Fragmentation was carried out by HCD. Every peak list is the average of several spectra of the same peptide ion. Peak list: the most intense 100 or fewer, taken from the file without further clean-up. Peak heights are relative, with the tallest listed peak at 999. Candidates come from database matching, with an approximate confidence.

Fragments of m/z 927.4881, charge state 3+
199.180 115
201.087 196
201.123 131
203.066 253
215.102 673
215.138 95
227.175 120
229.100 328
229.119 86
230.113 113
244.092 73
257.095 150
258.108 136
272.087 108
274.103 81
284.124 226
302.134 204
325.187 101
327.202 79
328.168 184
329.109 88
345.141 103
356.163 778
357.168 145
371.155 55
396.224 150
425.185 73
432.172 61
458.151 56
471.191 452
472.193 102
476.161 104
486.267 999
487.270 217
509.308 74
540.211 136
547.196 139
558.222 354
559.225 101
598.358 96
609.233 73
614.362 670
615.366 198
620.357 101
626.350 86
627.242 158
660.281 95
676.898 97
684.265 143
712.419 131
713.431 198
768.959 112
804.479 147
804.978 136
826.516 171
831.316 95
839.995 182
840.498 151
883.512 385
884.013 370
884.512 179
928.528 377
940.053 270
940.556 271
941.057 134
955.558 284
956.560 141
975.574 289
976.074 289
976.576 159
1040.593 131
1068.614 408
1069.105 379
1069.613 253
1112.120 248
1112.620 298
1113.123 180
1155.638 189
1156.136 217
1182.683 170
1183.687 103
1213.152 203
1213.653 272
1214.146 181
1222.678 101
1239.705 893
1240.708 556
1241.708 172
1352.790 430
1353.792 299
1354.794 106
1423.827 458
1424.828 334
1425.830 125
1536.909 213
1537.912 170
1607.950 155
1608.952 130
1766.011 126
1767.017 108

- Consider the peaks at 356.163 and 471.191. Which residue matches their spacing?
  The difference is 115.028, which corresponds to aspartate (D), residue mass 115.027.

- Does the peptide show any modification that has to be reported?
  Yes, the peptide bears cyclised carbamidomethylation on C1.

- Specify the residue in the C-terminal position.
  Lysine (K)

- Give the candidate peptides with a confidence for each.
  C[Pyro-carbamidomethyl]IVDSSGEALSAALAIGNIELVKPNQK (0.99)

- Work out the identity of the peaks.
  y4	486.267
y5	614.362
y6	713.431
y7	826.516
y8	955.558
y10	1182.683
y11	1239.705
y11²⁺	620.357
y12	1352.790
y12²⁺	676.898
y13	1423.827
y13²⁺	712.419
y14	1536.909
y14²⁺	768.959
y15	1607.950
y15²⁺	804.479
y16²⁺	839.995
y17	1766.011
y17²⁺	883.512
y18²⁺	940.053
y19²⁺	975.574
y22²⁺	1112.120
y23²⁺	1155.638
y24²⁺	1213.152
b2	257.095
b3	356.163
b4	471.191
b5	558.222
b8	831.316
y11-NH3	1222.678
b5-H2O	540.211
b6-H2O	627.242
b7-H2O	684.265
a2	229.100
a3	328.168
internal-EA	201.087
internal-LS	201.123
internal-DS	203.066
internal-VD	215.102
internal-SAA	230.113
internal-GEA	258.108
internal-SGE	274.103
internal-VDS-H2O	284.124
internal-VDS	302.134
internal-AALA	327.202
internal-SGEA	345.141
b3 M+1	357.168
b4 M+1	472.193
y4 M+1	487.270
b5 M+1	559.225
y5 M+1	615.366
y15²⁺ M+1	804.978
y16²⁺ M+1	840.498
y17²⁺ M+1	884.013
y17²⁺ M+2	884.512
y18²⁺ M+1	940.556
y18²⁺ M+2	941.057
y8 M+1	956.560
y19²⁺ M+1	976.074
y19²⁺ M+2	976.576
y22²⁺ M+1	1112.620
y22²⁺ M+2	1113.123
y23²⁺ M+1	1156.136
y10 M+1	1183.687
y24²⁺ M+1	1213.653
y24²⁺ M+2	1214.146
y11 M+1	1240.708
y11 M+2	1241.708
y12 M+1	1353.792
y12 M+2	1354.794
y13 M+1	1424.828
y13 M+2	1425.830
y14 M+1	1537.912
y15 M+1	1608.952
y17 M+1	1767.017

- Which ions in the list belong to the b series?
  b2, b3, b4, b5 and b8.

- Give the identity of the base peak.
  The signal at m/z 486.267 corresponds to y4, namely the last 4 residues (PNQK), charge 1+.

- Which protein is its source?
  ATP-dependent 6-phosphofructokinase isozyme 2 (pfkB, P06999), residues 163 to 189.

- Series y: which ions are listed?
  y4, y5, y6, y7, y8, y10, y11, y12, y13, y14, y15, y16, y17, y18, y19, y22, y23 and y24.